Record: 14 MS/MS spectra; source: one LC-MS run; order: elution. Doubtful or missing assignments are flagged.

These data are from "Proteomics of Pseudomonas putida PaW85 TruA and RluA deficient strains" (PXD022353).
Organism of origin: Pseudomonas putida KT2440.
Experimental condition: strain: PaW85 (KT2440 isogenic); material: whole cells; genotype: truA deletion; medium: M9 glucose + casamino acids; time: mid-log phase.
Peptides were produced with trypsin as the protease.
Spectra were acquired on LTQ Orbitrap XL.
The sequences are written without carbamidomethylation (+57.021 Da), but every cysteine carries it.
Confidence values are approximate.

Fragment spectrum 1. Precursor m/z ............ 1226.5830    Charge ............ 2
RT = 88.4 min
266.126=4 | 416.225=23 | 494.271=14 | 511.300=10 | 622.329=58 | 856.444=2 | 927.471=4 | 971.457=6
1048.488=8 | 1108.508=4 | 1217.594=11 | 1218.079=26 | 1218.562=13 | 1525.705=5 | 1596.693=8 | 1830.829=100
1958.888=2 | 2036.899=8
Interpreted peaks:
416.225	y_4
1108.508	y_10
1525.705	y_14
1830.829	y_17 +PHA
1958.888	y_18 +Q
1048.488	y_19 2+ +H
494.271	b_5
622.329	b_6 +Q
856.444	b_8 +PH
927.471	b_9 +A
1217.594	precursor-H2O 2+
1218.079	precursor-NH3 2+
266.126	HQ internal
Proposed peptides: {"TALAHQPHACGTVGCLQAYPGSR": "90%"}
Share of listed intensity explained: 85%
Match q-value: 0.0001

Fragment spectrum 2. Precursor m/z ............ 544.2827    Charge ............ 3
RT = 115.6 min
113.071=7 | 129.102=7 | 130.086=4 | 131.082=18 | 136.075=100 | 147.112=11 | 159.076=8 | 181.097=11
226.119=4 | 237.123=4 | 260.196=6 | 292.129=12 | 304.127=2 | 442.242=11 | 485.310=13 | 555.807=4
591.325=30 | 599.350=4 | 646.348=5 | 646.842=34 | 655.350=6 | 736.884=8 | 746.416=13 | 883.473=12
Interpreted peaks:
147.112	y_1 +K
260.196	y_2 +I
485.310	y_4 +PQ
599.350	y_5 +N
746.416	y_6 +F
883.473	y_7 +H
442.242	y_7 2+
555.807	y_9 2+ +NL
591.325	y_10 2+ +A
655.350	y_11 2+ +Q
736.884	y_12 2+ +Y
159.076	b_2 +GT
129.102	y_1-H2O
130.086	y_1-NH3
646.842	y_11-NH3 2+
304.127	b_3-H2O
131.082	a_2
226.119	PQ internal
292.129	YQ internal
136.075	Imm-Y
Proposed peptides: {"GTYQANLHFNPQIK": "99%"}
Share of listed intensity explained: 92%
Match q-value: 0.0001

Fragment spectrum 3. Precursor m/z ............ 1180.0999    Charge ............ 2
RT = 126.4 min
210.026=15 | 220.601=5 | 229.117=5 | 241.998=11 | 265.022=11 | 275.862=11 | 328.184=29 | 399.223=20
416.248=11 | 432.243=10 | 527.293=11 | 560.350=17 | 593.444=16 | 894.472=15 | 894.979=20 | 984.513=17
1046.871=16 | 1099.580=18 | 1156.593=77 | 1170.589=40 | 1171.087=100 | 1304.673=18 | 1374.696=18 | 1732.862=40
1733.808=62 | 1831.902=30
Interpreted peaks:
432.243	y_4
560.350	y_5 +K
1099.580	y_10
1156.593	y_11 +G
1374.696	y_13 +AF
1732.862	y_16 +EQT
1831.902	y_17 +V
229.117	b_2 +EV
328.184	b_3 +V
399.223	b_4 +A
984.513	b_9
1170.589	precursor-H2O 2+
1171.087	precursor-NH3 2+
Proposed peptides: {"EVVAQVEQTAFGPAQNEKGEVK selected as M+1": "60%", "EVVAEVEQTAFGPAQNEKGEVK": "30%"}

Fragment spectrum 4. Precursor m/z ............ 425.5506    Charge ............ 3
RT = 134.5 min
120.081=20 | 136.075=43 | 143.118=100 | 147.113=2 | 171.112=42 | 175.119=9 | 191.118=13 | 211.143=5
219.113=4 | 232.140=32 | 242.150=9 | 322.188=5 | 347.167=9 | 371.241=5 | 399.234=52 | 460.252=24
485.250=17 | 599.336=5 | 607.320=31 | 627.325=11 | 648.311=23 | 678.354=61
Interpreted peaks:
175.119	y_1 +R
322.188	y_2 +F
485.250	y_3 +Y
648.311	y_4 +Y
399.234	b_3 +REI
627.325	b_5 +PM
191.118	b_3-H2O 2+
371.241	a_3
599.336	a_5
120.081	Imm-F
136.075	Imm-Y
Proposed peptides: {"REIPMYYFR": "99%"}
Share of listed intensity explained: 39%
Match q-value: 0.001

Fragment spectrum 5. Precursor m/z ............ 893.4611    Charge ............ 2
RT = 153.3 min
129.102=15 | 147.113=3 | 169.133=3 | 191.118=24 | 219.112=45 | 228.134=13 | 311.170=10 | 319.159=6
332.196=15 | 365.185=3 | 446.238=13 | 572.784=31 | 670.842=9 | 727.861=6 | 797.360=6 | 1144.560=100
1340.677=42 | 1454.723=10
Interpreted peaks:
147.113	y_1 +K
319.159	y_3 +GD
797.360	y_7
1144.560	y_10 +PHL
572.784	y_10 2+
1340.677	y_12 +PV
670.842	y_12 2+
1454.723	y_13 +N
727.861	y_13 2+
219.112	b_2 +AF
332.196	b_3 +I
446.238	b_4 +N
129.102	y_1-H2O
191.118	a_2
228.134	IN internal
311.170	NPV internal
Proposed peptides: {"AFINPVPHLSYVEGDK": "90%"}
Share of listed intensity explained: 99%
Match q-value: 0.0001

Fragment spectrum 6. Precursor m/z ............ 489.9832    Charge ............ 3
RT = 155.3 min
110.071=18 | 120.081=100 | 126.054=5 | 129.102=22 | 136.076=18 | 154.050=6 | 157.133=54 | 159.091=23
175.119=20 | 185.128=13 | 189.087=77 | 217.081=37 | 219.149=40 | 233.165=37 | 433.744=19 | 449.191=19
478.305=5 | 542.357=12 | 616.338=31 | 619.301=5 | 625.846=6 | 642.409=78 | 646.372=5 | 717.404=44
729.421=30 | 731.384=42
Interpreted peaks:
175.119	y_1 +R
478.305	y_8 2+
542.357	y_9 2+ +K
642.409	y_11 2+ +SL
185.128	b_2 +AL
157.133	a_2
Proposed peptides: {"ALSLKEALLVVRR": "90%"}
Share of listed intensity explained: 24%
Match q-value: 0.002

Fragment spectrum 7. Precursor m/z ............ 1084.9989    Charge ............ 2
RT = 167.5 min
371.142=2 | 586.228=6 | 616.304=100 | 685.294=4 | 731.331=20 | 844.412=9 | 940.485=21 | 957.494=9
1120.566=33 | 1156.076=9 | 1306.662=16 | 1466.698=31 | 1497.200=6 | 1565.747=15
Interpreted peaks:
616.304	y_5
731.331	y_6 +D
844.412	y_7 +L
957.494	y_8 +L
1120.566	y_9 +Y
1306.662	y_11 +SV
1466.698	y_12 +C
1565.747	y_13 +V
940.485	y_8-NH3
371.142	b_4-H2O
586.228	b_6-H2O
685.294	b_7-H2O
Proposed peptides: {"EAMGSQVCSVYLLDPETNR": "90%"}
Share of listed intensity explained: 95%
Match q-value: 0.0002

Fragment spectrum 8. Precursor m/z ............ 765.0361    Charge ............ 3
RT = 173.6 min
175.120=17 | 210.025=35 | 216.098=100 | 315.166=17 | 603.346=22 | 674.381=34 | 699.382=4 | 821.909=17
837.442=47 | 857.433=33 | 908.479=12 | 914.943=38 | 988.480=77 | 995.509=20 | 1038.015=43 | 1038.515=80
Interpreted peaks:
175.120	y_1 +R
603.346	y_5
674.381	y_6 +A
837.442	y_7 +Y
908.479	y_8 +A
995.509	y_9 +S
216.098	GTG internal
Proposed peptides: {"STVGTNSGTGTSFTSAYASLVER": "90%"}
Share of listed intensity explained: 42%
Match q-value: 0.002

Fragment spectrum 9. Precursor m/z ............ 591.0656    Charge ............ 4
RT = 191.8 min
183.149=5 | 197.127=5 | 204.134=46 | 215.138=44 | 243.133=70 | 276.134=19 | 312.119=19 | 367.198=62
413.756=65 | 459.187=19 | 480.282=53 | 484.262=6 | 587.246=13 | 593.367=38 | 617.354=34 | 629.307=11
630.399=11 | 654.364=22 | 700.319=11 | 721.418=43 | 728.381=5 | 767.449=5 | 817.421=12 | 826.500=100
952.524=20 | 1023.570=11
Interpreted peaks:
484.262	y_4
654.364	y_6 +GI
767.449	y_7 +L
952.524	y_9 +GQ
1023.570	y_10 +A
617.354	y_12 2+ +PL
817.421	y_16 2+
728.381	b_7
Proposed peptides: {"VSELEVAVADDPLAGQLGIAHTR": "90%"}
Share of listed intensity explained: 15%
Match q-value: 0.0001

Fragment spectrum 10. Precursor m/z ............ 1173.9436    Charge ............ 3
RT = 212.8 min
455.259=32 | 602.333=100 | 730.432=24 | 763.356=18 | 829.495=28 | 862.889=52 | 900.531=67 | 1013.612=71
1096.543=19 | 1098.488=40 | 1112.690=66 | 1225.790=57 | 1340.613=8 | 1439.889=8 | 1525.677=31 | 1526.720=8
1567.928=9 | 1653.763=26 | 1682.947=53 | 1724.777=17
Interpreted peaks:
602.333	y_5
730.432	y_6 +K
829.495	y_7 +V
900.531	y_8 +A
1013.612	y_9 +L
1112.690	y_10 +V
1225.790	y_11 +I
1439.889	y_13 +DV
1567.928	y_15 +GA
1682.947	y_16 +D
1096.543	b_10
1340.613	b_12 +ED
1525.677	b_14 +NA
763.356	b_14 2+
1653.763	b_15 +Q
1724.777	b_16 +A
862.889	b_16 2+
1098.488	b_21 2+
Proposed peptides: {"IQAEHGIEAFEDNAQAIDGADVIVLAVKPQVMK": "99%"}
Share of listed intensity explained: 95%
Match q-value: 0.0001

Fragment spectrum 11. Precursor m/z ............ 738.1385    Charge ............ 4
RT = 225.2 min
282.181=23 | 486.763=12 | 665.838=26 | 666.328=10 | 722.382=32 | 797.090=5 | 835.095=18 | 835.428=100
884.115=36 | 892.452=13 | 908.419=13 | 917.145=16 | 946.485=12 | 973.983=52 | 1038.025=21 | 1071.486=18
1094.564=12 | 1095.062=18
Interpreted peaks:
486.763	y_8 2+
665.838	y_12 2+
722.382	y_13 2+ +L
835.428	y_15 2+ +PE
892.452	y_16 2+ +N
973.983	y_17 2+ +Y
1038.025	y_18 2+ +K
1094.564	y_19 2+ +L
835.095	y_22 3+ +DSI
884.115	y_23 3+ +F
917.145	y_24 3+ +V
282.181	b_3-H2O
1095.062	y_19 2+ isotope
Proposed peptides: {"LSVFDSILKYNPELTAADLQDVDRAR": "90%"}
Share of listed intensity explained: 87%
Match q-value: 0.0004

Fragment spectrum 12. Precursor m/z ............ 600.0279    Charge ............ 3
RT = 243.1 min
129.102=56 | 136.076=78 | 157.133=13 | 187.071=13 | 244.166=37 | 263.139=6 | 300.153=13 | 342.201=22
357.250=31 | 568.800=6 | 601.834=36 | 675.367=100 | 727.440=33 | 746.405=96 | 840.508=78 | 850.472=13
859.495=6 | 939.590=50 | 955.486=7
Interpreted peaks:
675.367	y_7
746.405	y_8 +A
859.495	y_9 +L
727.440	b_7
840.508	b_8 +I
939.590	b_9 +V
129.102	y_1-H2O
187.071	AD internal
300.153	LAD internal
342.201	DLI internal
Proposed peptides: {"KVSLADLIVLAGTAAVEK": "90%"}
Share of listed intensity explained: 67%
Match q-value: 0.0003

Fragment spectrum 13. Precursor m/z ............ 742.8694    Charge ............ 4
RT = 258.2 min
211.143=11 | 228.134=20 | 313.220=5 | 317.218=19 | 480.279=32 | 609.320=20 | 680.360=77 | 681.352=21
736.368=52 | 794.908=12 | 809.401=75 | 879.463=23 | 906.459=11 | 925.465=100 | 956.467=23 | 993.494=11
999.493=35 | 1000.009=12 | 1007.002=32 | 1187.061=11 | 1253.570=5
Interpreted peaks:
317.218	y_3 +GLK
480.279	y_4 +Y
609.320	y_5 +E
680.360	y_6 +A
809.401	y_7 +E
956.467	y_8 +F
228.134	b_3 +VAG
925.465	b_17 2+
1007.002	b_18 2+ +Y
Proposed peptides: {"VAGIAGKPYFVFHEAFDYFEAEYGLK": "90%"}
Share of listed intensity explained: 65%
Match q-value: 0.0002

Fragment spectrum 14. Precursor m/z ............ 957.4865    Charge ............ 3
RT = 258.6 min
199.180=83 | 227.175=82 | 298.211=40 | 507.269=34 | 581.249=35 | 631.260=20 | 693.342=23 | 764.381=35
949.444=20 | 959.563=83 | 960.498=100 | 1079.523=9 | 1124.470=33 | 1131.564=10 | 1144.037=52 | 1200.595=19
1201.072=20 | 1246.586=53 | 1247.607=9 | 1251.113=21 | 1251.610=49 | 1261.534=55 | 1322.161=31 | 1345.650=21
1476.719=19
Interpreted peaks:
507.269	y_4
693.342	y_5 +W
764.381	y_6 +A
960.498	y_8 +PV
1131.564	y_10 +GN
1246.586	y_11 +D
1345.650	y_12 +V
1476.719	y_13 +M
1079.523	y_19 2+
1247.607	b_22-NH3 2+
Proposed peptides: {"KLENMPQQIAQIMVDGNPVAWFQGR": "90%"}
Share of listed intensity explained: 33%
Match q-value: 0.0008